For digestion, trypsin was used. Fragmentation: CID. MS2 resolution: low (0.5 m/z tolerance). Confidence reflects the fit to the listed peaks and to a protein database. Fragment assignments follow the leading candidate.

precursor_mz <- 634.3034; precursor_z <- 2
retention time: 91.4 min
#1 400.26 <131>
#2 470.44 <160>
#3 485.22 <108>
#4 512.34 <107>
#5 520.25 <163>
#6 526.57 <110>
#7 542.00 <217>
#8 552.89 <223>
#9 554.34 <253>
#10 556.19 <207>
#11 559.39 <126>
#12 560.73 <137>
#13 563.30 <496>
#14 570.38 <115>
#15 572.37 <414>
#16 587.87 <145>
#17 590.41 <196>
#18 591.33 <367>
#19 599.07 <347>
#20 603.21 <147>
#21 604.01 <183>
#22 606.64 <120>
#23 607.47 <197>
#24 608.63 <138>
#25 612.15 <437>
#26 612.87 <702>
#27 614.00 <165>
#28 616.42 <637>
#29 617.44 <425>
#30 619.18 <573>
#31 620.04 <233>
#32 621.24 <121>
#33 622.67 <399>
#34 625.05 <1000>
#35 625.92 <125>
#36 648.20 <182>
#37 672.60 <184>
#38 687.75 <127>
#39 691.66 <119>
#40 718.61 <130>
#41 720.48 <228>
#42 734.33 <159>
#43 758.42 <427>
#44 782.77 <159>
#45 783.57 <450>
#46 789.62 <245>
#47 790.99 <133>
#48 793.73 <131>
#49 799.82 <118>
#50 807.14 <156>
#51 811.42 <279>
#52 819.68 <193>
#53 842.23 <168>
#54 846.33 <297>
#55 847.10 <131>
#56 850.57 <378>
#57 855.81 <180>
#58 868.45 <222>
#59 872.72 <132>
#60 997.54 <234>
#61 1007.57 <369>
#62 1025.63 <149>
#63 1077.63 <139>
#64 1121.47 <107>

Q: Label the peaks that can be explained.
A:
- 400.26: b3
- 520.25: y4
- 563.30: y9^2+
- 603.21: b5-17
- 625.05: precursor-18^2+
- 648.20: y5
- 811.42: y6
- 868.45: y7
- 997.54: y8
- 1121.47: b9

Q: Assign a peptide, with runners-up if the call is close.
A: [Carbamyl]-VQEGYQELMK, probability 90%

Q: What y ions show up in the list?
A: y4, y5, y6, y7, y8 and y9.